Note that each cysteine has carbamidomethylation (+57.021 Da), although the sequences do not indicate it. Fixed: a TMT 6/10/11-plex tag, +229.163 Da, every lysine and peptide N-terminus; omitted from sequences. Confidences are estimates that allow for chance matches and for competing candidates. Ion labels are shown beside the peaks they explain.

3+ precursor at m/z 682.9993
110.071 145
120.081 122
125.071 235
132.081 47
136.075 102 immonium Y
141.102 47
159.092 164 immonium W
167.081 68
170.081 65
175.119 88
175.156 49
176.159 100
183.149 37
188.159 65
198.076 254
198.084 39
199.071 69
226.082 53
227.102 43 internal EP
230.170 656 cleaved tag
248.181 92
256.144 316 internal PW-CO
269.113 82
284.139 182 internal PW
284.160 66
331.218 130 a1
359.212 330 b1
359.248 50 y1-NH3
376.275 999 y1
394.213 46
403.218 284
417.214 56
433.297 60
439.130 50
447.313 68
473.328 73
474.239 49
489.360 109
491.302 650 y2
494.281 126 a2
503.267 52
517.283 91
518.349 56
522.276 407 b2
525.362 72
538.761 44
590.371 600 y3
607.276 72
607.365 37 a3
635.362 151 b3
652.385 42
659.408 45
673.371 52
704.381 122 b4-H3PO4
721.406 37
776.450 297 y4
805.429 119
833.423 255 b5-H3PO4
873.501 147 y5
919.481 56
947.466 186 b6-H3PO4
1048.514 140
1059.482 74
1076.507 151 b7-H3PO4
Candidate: EYLS(+79.97)ENEPWVDK [secure]
Mods: phosphorylation on S4
Formula: C84[13C]8H138N17[15N]2O31P
Error: +0.4 ppm
Matched intensity: 64%
Bonds covered: 8 of 11
Taxon: Homo sapiens
Measured neutral mass: 2045.976 Da
Order not fixed by the main ion series: S4-E7

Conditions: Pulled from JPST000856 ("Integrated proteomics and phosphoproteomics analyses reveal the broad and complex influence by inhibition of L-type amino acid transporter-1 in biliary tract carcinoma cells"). This one is from Homo sapiens. Digestion protease: trypsin. Mass spectrometer used: Q Exactive.